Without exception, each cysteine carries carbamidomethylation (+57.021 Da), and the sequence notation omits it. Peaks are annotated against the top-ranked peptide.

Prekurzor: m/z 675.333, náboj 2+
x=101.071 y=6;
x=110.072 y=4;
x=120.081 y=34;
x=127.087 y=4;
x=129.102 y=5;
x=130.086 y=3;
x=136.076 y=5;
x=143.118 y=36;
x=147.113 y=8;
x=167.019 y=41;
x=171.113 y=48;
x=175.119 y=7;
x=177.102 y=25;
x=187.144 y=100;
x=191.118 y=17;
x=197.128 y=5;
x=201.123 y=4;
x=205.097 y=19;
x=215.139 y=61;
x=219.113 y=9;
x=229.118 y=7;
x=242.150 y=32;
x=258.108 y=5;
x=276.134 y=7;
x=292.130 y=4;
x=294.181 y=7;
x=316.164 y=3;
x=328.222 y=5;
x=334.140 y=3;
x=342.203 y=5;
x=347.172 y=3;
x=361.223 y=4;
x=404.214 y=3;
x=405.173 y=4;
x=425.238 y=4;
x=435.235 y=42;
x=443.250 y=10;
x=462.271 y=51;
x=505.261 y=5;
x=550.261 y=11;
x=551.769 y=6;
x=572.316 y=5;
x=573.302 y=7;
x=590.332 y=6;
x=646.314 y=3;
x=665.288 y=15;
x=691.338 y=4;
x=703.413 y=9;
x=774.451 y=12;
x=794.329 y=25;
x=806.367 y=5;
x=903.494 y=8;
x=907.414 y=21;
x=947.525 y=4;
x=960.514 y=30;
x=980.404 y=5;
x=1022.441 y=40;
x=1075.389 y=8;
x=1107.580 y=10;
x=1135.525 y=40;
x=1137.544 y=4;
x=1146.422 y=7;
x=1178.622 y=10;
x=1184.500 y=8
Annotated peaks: 175.12 = y1+, 435.24 = y3+, 550.26 = y4+, 665.29 = y5+, 794.33 = y6+, 907.41 = y7+, 1022.44 = y8+, 1135.53 = y9+, 215.14 = b2+, 328.22 = b3+, 443.25 = b4+, 197.13 = b2-H2O+, 425.24 = b4-H2O+, 187.14 = a2+, 201.12 = internal LD-CO, 229.12 = internal LD, 342.20 = internal LLD, 136.08 = imm(Y)
Ranked matches:
#1 TLLDLEDDPYR (confidence 0.99)
Mods: none; Monoisotopic mass: 1348.6511 Da; Bonds covered: 8 of 10; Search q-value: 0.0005; Precursor neutral mass: 1348.651 Da; Residues whose order the peaks leave open: T1-L2, P9-Y10
Likely co-fragmented peptide: AVAFGEALQPAFK [z=2] - 147.11 = y1+, 171.11 = b2+, 242.15 = b3+, 294.18 = y2+, 462.27 = y4+, 590.33 = y5+, 646.31 = b7+, 703.41 = y6+, 774.45 = y7+, 903.49 = y8+, 960.51 = y9+, 1107.58 = y10+, 1178.62 = y11+

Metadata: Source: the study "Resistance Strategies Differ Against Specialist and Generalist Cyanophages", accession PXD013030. Conditions of this sample: organism: Synechococcus; treatment: cyanophage infection. Protease: trypsin. MS instrument: Q Exactive | fragmentation: HCD.